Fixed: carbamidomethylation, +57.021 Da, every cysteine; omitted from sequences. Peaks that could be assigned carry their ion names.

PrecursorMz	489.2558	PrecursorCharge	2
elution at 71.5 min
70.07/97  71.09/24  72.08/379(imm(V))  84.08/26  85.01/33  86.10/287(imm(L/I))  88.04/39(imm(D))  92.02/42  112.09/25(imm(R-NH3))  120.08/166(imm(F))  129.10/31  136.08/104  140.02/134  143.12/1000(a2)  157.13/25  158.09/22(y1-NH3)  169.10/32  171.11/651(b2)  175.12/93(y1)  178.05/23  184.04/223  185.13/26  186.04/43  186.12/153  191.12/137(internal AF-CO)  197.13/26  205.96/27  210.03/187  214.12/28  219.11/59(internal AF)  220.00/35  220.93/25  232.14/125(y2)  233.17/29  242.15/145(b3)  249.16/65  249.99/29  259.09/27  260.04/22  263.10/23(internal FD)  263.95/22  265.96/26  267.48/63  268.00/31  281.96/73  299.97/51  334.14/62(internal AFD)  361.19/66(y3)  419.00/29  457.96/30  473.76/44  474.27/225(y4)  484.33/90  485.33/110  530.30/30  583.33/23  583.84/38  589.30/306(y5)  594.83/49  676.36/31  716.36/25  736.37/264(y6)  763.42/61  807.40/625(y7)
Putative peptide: AVAFDIEGR
ID confidence: 99%
Formula: C43H68N12O14
Error: -0.8 ppm
Intensity explained: 67%
Bonds covered: 7 of 8
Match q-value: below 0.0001
Residues whose order the peaks leave open: A1-V2

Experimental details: Protease used: trypsin. The measurements were made on Q Exactive.